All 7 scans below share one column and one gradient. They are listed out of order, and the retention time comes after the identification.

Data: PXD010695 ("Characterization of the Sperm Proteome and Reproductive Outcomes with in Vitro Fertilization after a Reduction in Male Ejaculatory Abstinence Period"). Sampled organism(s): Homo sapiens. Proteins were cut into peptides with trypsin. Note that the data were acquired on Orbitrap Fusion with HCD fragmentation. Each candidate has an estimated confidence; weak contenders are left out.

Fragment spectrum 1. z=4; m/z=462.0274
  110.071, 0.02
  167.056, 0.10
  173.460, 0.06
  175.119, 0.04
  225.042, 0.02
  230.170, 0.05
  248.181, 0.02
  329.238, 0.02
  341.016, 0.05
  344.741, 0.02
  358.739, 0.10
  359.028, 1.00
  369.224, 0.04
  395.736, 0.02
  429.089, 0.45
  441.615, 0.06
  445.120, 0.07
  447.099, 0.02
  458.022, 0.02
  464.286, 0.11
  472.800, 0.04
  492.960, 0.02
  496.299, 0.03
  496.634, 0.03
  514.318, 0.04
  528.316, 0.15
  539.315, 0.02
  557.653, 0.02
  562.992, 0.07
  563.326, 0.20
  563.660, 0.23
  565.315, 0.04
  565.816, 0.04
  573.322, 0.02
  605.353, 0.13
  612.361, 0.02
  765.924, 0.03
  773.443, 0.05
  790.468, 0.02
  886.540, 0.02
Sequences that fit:
1. [+229.1629]-EK[+229.1629]PNQPAPRPPR, confident, 99%
Peak annotations:
  110.071, 0.02 "?"
  167.056, 0.10 "?"
  173.460, 0.06 "?"
  175.119, 0.04 "y1"
  225.042, 0.02 "?"
  230.170, 0.05 "whole tag"
  248.181, 0.02 "?"
  329.238, 0.02 "?"
  341.016, 0.05 "?"
  344.741, 0.02 "?"
  358.739, 0.10 "b2++"
  359.028, 1.00 "?"
  369.224, 0.04 "y3"
  395.736, 0.02 "y7++"
  429.089, 0.45 "?"
  441.615, 0.06 "?"
  445.120, 0.07 "?"
  447.099, 0.02 "?"
  458.022, 0.02 "?"
  464.286, 0.11 "b4++"
  472.800, 0.04 "?"
  492.960, 0.02 "b9+++"
  496.299, 0.03 "y11+++"
  496.634, 0.03 "y11+++ isotope"
  514.318, 0.04 "?"
  528.316, 0.15 "b5++"
  539.315, 0.02 "?"
  557.653, 0.02 "?"
  562.992, 0.07 "?"
  563.326, 0.20 "?"
  563.660, 0.23 "?"
  565.315, 0.04 "y10++"
  565.816, 0.04 "y10++ isotope"
  573.322, 0.02 "?"
  605.353, 0.13 "y5-NH3"
  612.361, 0.02 "b7++"
  765.924, 0.03 "?"
  773.443, 0.05 "y7-NH3"
  790.468, 0.02 "y7"
  886.540, 0.02 "?"
Eluted at 10.5 min

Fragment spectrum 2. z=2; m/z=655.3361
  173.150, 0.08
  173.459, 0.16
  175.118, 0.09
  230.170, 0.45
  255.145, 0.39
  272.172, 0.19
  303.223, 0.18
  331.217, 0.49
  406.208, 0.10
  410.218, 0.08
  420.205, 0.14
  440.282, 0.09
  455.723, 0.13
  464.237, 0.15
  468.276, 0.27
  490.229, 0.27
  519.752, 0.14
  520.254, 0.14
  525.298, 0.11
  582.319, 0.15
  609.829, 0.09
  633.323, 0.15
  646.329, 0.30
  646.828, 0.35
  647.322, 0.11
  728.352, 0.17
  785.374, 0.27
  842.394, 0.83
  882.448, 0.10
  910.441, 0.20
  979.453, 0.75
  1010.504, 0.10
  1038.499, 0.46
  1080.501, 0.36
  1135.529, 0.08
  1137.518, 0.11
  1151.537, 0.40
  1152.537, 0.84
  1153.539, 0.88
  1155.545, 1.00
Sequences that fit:
1. [+229.1629]-THGGPC[+57.0215]AQPR, confident, 99%
Peak annotations:
  173.150, 0.08 "?"
  173.459, 0.16 "?"
  175.118, 0.09 "y1"
  230.170, 0.45 "whole tag"
  255.145, 0.39 "y2-NH3"
  272.172, 0.19 "y2"
  303.223, 0.18 "a1"
  331.217, 0.49 "b1"
  406.208, 0.10 "?"
  410.218, 0.08 "?"
  420.205, 0.14 "b6++"
  440.282, 0.09 "a2"
  455.723, 0.13 "b7++"
  464.237, 0.15 "?"
  468.276, 0.27 "b2"
  490.229, 0.27 "y9++"
  519.752, 0.14 "b8++"
  520.254, 0.14 "b8++ isotope"
  525.298, 0.11 "b3"
  582.319, 0.15 "b4"
  609.829, 0.09 "?"
  633.323, 0.15 "?"
  646.329, 0.30 "prec-H2O++"
  646.828, 0.35 "prec-H2O++ isotope"
  647.322, 0.11 "?"
  728.352, 0.17 "y6"
  785.374, 0.27 "y7"
  842.394, 0.83 "y8"
  882.448, 0.10 "a7"
  910.441, 0.20 "b7"
  979.453, 0.75 "y9"
  1010.504, 0.10 "a8"
  1038.499, 0.46 "b8"
  1080.501, 0.36 "?"
  1135.529, 0.08 "?"
  1137.518, 0.11 "?"
  1151.537, 0.40 "?"
  1152.537, 0.84 "?"
  1153.539, 0.88 "?"
  1155.545, 1.00 "?"
Eluted at 6.8 min

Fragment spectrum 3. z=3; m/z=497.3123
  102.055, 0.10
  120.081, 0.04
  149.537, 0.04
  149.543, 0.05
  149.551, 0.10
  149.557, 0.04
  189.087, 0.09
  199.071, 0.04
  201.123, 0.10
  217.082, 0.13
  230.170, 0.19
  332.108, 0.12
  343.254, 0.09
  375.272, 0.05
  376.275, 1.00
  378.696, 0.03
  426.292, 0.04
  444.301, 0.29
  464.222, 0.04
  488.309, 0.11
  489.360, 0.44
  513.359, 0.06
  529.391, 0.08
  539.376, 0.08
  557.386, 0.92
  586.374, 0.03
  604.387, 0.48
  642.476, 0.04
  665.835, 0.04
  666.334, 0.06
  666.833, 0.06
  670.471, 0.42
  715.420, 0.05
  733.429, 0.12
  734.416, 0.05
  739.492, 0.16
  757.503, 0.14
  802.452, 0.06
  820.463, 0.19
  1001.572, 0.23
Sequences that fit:
1. [+229.1629]-LTLISEDIK[+229.1629], confident, 99%
Peak annotations:
  102.055, 0.10 "immonium E"
  120.081, 0.04 "?"
  149.537, 0.04 "?"
  149.543, 0.05 "?"
  149.551, 0.10 "?"
  149.557, 0.04 "?"
  189.087, 0.09 "int SE-CO"
  199.071, 0.04 "int SE-H2O"
  201.123, 0.10 "int IS"
  217.082, 0.13 "int SE"
  230.170, 0.19 "whole tag"
  332.108, 0.12 "int SED"
  343.254, 0.09 "b1"
  375.272, 0.05 "?"
  376.275, 1.00 "y1"
  378.696, 0.03 "?"
  426.292, 0.04 "b2-H2O"
  444.301, 0.29 "b2"
  464.222, 0.04 "?"
  488.309, 0.11 "?"
  489.360, 0.44 "y2"
  513.359, 0.06 "?"
  529.391, 0.08 "a3"
  539.376, 0.08 "b3-H2O"
  557.386, 0.92 "b3"
  586.374, 0.03 "y3-H2O"
  604.387, 0.48 "y3"
  642.476, 0.04 "a4"
  665.835, 0.04 "?"
  666.334, 0.06 "?"
  666.833, 0.06 "?"
  670.471, 0.42 "b4"
  715.420, 0.05 "y4-H2O"
  733.429, 0.12 "y4"
  734.416, 0.05 "?"
  739.492, 0.16 "b5-H2O"
  757.503, 0.14 "b5"
  802.452, 0.06 "y5-H2O"
  820.463, 0.19 "y5"
  1001.572, 0.23 "b7"
Eluted at 29.9 min

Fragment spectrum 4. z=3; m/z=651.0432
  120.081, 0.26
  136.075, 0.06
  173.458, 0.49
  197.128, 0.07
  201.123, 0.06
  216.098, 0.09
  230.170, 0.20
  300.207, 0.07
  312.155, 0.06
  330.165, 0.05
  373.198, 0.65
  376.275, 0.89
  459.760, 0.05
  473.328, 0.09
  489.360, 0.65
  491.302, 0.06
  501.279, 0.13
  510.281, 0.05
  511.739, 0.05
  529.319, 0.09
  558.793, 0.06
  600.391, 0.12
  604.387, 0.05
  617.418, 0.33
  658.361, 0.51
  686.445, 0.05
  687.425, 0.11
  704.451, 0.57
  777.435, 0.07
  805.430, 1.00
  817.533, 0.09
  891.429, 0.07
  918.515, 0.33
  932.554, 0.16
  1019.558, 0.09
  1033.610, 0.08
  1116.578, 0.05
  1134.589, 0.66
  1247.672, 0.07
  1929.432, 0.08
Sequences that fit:
1. [+229.1629]-IGEEFLTDLSQLK[+229.1629], confident, 99%
Peak annotations:
  120.081, 0.26 "immonium F"
  136.075, 0.06 "?"
  173.458, 0.49 "?"
  197.128, 0.07 "?"
  201.123, 0.06 "int LS"
  216.098, 0.09 "int SQ"
  230.170, 0.20 "whole tag"
  300.207, 0.07 "?"
  312.155, 0.06 "int LTD-H2O"
  330.165, 0.05 "int LTD"
  373.198, 0.65 "?"
  376.275, 0.89 "y1"
  459.760, 0.05 "?"
  473.328, 0.09 "?"
  489.360, 0.65 "y2"
  491.302, 0.06 "?"
  501.279, 0.13 "?"
  510.281, 0.05 "?"
  511.739, 0.05 "?"
  529.319, 0.09 "b3"
  558.793, 0.06 "?"
  600.391, 0.12 "y3-NH3"
  604.387, 0.05 "?"
  617.418, 0.33 "y3"
  658.361, 0.51 "b4"
  686.445, 0.05 "y4-H2O"
  687.425, 0.11 "y4-NH3"
  704.451, 0.57 "y4"
  777.435, 0.07 "a5"
  805.430, 1.00 "b5"
  817.533, 0.09 "y5"
  891.429, 0.07 "?"
  918.515, 0.33 "b6"
  932.554, 0.16 "y6"
  1019.558, 0.09 "b7"
  1033.610, 0.08 "y7"
  1116.578, 0.05 "b8-H2O"
  1134.589, 0.66 "b8"
  1247.672, 0.07 "b9"
  1929.432, 0.08 "?"
Eluted at 36.3 min

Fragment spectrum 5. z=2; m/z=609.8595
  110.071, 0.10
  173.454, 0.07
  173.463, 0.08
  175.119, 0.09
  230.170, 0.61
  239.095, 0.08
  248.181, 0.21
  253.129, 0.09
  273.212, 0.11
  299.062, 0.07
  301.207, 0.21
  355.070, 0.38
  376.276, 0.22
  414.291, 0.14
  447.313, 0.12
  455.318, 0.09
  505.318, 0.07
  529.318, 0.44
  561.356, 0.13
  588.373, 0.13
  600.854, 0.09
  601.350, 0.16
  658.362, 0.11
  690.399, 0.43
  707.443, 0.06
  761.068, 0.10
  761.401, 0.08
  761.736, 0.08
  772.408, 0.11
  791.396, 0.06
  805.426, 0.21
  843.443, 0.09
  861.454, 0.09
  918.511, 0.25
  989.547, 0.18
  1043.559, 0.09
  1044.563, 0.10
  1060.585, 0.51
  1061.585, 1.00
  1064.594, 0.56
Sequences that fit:
1. [+229.1629]-ALDENAK[+229.1629], confident, 99%
Peak annotations:
  110.071, 0.10 "?"
  173.454, 0.07 "?"
  173.463, 0.08 "?"
  175.119, 0.09 "?"
  230.170, 0.61 "whole tag"
  239.095, 0.08 "?"
  248.181, 0.21 "?"
  253.129, 0.09 "?"
  273.212, 0.11 "a1"
  299.062, 0.07 "?"
  301.207, 0.21 "b1"
  355.070, 0.38 "?"
  376.276, 0.22 "y1"
  414.291, 0.14 "b2"
  447.313, 0.12 "y2"
  455.318, 0.09 "?"
  505.318, 0.07 "?"
  529.318, 0.44 "b3"
  561.356, 0.13 "y3"
  588.373, 0.13 "?"
  600.854, 0.09 "prec-H2O++"
  601.350, 0.16 "prec-NH3++"
  658.362, 0.11 "b4"
  690.399, 0.43 "y4"
  707.443, 0.06 "?"
  761.068, 0.10 "?"
  761.401, 0.08 "?"
  761.736, 0.08 "?"
  772.408, 0.11 "b5"
  791.396, 0.06 "?"
  805.426, 0.21 "y5"
  843.443, 0.09 "b6"
  861.454, 0.09 "?"
  918.511, 0.25 "y6"
  989.547, 0.18 "?"
  1043.559, 0.09 "?"
  1044.563, 0.10 "?"
  1060.585, 0.51 "?"
  1061.585, 1.00 "?"
  1064.594, 0.56 "?"
Eluted at 15.4 min

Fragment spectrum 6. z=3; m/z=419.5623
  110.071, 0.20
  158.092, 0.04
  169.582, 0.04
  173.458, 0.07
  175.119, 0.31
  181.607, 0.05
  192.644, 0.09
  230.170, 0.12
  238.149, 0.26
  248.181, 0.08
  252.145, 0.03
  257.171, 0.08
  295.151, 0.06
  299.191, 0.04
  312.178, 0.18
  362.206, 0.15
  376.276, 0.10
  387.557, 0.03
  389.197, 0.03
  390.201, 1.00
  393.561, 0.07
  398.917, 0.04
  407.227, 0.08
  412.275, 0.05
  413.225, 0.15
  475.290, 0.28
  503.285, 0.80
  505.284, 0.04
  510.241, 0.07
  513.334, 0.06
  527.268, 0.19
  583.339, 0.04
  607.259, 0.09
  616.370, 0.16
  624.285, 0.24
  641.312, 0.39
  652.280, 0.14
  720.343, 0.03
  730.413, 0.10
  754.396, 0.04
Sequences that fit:
1. [+229.1629]-C[+57.0215]IINNTHR, confident, 99%
Peak annotations:
  110.071, 0.20 "immonium H"
  158.092, 0.04 "y1-NH3"
  169.582, 0.04 "?"
  173.458, 0.07 "?"
  175.119, 0.31 "y1"
  181.607, 0.05 "?"
  192.644, 0.09 "?"
  230.170, 0.12 "whole tag"
  238.149, 0.26 "?"
  248.181, 0.08 "?"
  252.145, 0.03 "?"
  257.171, 0.08 "?"
  295.151, 0.06 "y2-NH3"
  299.191, 0.04 "?"
  312.178, 0.18 "y2"
  362.206, 0.15 "a1"
  376.276, 0.10 "?"
  387.557, 0.03 "?"
  389.197, 0.03 "?"
  390.201, 1.00 "b1"
  393.561, 0.07 "?"
  398.917, 0.04 "?"
  407.227, 0.08 "?"
  412.275, 0.05 "?"
  413.225, 0.15 "y3"
  475.290, 0.28 "a2"
  503.285, 0.80 "b2"
  505.284, 0.04 "?"
  510.241, 0.07 "y4-NH3"
  513.334, 0.06 "?"
  527.268, 0.19 "y4"
  583.339, 0.04 "?"
  607.259, 0.09 "?"
  616.370, 0.16 "b3"
  624.285, 0.24 "y5-NH3"
  641.312, 0.39 "y5"
  652.280, 0.14 "?"
  720.343, 0.03 "?"
  730.413, 0.10 "b4"
  754.396, 0.04 "y6"
Eluted at 11.7 min

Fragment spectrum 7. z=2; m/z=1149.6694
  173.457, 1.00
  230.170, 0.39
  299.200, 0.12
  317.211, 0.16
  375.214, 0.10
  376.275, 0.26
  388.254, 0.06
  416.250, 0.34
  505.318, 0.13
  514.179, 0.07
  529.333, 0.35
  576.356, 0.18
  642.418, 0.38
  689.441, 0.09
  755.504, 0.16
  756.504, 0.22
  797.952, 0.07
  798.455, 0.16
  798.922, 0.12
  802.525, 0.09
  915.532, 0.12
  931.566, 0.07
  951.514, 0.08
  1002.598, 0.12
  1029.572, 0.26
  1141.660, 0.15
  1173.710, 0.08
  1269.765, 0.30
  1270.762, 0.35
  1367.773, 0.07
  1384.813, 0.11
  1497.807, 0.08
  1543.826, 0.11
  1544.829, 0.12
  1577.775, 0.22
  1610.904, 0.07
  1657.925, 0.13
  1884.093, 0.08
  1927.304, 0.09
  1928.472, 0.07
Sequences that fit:
1. [+229.1629]-WLLLC[+57.0215]NPGLAELIAEK[+229.1629], confident, 99%
Peak annotations:
  173.457, 1.00 "?"
  230.170, 0.39 "whole tag"
  299.200, 0.12 "?"
  317.211, 0.16 "?"
  375.214, 0.10 "?"
  376.275, 0.26 "y1"
  388.254, 0.06 "a1"
  416.250, 0.34 "b1"
  505.318, 0.13 "y2"
  514.179, 0.07 "?"
  529.333, 0.35 "b2"
  576.356, 0.18 "y3"
  642.418, 0.38 "b3"
  689.441, 0.09 "y4"
  755.504, 0.16 "b4"
  756.504, 0.22 "?"
  797.952, 0.07 "?"
  798.455, 0.16 "?"
  798.922, 0.12 "?"
  802.525, 0.09 "y5"
  915.532, 0.12 "b5"
  931.566, 0.07 "y6"
  951.514, 0.08 "?"
  1002.598, 0.12 "y7"
  1029.572, 0.26 "b6"
  1141.660, 0.15 "?"
  1173.710, 0.08 "?"
  1269.765, 0.30 "y10"
  1270.762, 0.35 "y10 isotope"
  1367.773, 0.07 "b10"
  1384.813, 0.11 "?"
  1497.807, 0.08 "?"
  1543.826, 0.11 "y12"
  1544.829, 0.12 "y12 isotope"
  1577.775, 0.22 "?"
  1610.904, 0.07 "?"
  1657.925, 0.13 "?"
  1884.093, 0.08 "?"
  1927.304, 0.09 "?"
  1928.472, 0.07 "?"
Eluted at 37.6 min